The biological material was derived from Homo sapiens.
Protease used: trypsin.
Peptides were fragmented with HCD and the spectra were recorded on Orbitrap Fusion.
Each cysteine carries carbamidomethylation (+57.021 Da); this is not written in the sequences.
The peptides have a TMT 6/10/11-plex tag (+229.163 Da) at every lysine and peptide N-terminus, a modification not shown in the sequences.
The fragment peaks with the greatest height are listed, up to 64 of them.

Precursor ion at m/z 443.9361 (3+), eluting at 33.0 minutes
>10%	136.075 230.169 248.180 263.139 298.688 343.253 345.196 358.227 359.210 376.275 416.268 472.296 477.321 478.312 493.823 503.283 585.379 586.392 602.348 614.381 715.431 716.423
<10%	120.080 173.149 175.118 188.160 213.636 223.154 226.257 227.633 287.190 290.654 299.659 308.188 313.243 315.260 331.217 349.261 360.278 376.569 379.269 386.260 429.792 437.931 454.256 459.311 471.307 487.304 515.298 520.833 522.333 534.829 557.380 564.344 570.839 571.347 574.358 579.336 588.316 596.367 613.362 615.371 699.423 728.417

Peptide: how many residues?
7 residues.

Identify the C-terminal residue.
Lysine (K)

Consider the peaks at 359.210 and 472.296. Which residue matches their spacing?
That is a gap of 113.086, so it matches leucine or isoleucine (L/I) (residue mass 113.084).

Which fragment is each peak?
  376.28 y1+ +K
  477.32 y2+ +T
  614.38 y3+ +H
  359.21 b1+ +E
  472.30 b2+ +I
  585.38 b3+ +L
  716.42 b4+ +M
  459.31 y2-H2O+
  596.37 y3-H2O+
  298.69 y3-H2O++
  331.22 a1+
  557.38 a3+
  437.93 precursor-H2O+++
  230.17 whole tag

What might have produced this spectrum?
EILMHTK
Estimated confidence: 99%
Competing matches: nothing close